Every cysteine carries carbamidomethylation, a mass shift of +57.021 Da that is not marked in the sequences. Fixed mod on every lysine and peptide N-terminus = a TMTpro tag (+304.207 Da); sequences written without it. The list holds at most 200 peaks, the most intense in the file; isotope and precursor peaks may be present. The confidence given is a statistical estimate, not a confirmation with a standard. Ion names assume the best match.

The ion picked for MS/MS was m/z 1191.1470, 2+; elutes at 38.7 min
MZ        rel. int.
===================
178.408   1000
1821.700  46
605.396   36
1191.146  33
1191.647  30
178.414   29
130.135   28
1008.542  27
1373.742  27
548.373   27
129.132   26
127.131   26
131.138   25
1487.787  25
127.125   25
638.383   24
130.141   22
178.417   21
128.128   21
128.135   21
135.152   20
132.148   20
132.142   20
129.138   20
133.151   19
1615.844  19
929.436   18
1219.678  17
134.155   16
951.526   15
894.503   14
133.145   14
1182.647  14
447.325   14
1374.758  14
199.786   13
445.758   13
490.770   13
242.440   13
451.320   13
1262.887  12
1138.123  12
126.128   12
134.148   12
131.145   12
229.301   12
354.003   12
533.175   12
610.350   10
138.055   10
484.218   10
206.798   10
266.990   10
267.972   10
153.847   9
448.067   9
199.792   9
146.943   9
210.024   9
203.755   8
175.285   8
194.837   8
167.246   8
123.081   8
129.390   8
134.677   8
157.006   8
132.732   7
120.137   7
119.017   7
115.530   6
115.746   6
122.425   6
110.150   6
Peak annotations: 126.128 -> reporter; 127.125 -> reporter; 127.131 -> reporter; 128.128 -> reporter; 128.135 -> reporter; 129.132 -> reporter; 129.138 -> reporter; 130.135 -> reporter; 130.141 -> reporter; 131.138 -> reporter; 131.145 -> reporter; 132.142 -> reporter; 132.148 -> reporter; 133.145 -> reporter; 133.151 -> reporter; 134.148 -> reporter; 134.155 -> reporter; 135.152 -> reporter; 447.325 -> a2; 451.320 -> y1; 548.373 -> y2; 605.396 -> y3; 610.350 -> y10++; 638.383 -> b3; 894.503 -> b6; 951.526 -> b7; 1008.542 -> b8; 1182.647 -> parent-NH3++; 1191.146 -> parent++; 1191.647 -> parent++ iso1; 1219.678 -> y10; 1373.742 -> y12; 1487.787 -> y14; 1615.844 -> y16
Ranked matches:
- GLYQGAGGPGPGGFGAQGPK: 90%
Mods: only the fixed ones
Calculated monoisotopic mass: 2380.2785 Da
Mass error: +0.4 ppm
Cleavages seen: 9 of 19
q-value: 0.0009
Organism: Homo sapiens
Cleavage: one end was not made by the enzyme

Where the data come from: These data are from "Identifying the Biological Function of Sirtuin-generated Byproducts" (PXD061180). Organism: Homo sapiens. Proteolytic enzyme: trypsin. Instrument: Orbitrap Fusion Lumos, HCD.